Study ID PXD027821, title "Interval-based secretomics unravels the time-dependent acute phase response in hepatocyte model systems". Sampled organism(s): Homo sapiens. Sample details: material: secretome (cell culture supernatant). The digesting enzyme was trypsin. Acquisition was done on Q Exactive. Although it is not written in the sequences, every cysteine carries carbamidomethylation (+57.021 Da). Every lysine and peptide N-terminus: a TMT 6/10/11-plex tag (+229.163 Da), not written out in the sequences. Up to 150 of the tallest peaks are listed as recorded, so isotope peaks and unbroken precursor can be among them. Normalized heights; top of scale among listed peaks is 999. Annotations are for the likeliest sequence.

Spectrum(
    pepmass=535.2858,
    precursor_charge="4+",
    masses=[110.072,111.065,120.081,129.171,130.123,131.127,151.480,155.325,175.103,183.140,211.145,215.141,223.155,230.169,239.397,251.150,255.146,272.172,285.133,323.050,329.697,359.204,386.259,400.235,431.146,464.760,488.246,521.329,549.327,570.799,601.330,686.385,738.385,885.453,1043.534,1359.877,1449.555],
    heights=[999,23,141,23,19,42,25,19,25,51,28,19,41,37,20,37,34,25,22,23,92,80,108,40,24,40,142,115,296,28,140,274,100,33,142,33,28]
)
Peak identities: 110.072 [immonium H]; 549.327 [b(3)]; 686.385 [b(4)]; 1043.534 [b(7)]; 488.246 [y(4)]; 120.081 [immonium F]; 601.330 [y(5)]; 521.329 [a(3)]; 386.259 [b(2)]; 738.385 [y(6)]; 359.204 [y(3)]; 223.155 [int. HL-28]; 464.760 [b(6)(2+)]; 400.235 [b(5)(2+)]; 230.169 [intact tag]; 251.150 [int. HL]; 255.146 [y(2)-17]; 885.453 [y(7)]; 570.799 [b(8)(2+)]; 211.145 [int. PL]; 272.172 [y(2)]; 285.133 [int. FH]
Leading candidate: VGYHLEDPLFHLESPR
Conf.: 99%
Monoisotopic mass: 2137.1159 Da; Matched intensity: 86%; Bond coverage: 13 of 15; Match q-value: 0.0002; From protein: Semaphorin-3E (SEMA3E, O15041); Location: 147-162; Neutral mass: 2137.114 Da; Stretches of unproven order: V1-G2, P15-R16